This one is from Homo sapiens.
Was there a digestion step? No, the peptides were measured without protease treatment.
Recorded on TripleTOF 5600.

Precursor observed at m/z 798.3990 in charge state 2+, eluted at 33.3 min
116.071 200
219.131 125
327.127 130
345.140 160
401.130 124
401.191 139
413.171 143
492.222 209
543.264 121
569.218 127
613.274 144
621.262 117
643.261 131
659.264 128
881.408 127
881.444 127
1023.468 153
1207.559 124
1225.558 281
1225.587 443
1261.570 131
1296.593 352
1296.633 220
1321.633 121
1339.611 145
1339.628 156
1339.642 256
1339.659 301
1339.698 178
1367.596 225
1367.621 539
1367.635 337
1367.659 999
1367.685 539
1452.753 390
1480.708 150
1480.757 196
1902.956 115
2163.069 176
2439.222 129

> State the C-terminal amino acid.
Residue: proline (P).

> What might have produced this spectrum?
DTQFLRFDSDAAIP
P(correct): 0.99

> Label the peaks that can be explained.
116.071 is y1, 1480.757 is y13, 345.140 is b3, 492.222 is b4, 1023.468 is b8, 1225.558 is b10, 613.274 is b10^2, 1296.593 is b11, 1367.621 is b12, 1480.708 is b13, 327.127 is b3-H2O, 1207.559 is b10-H2O, 1339.628 is a12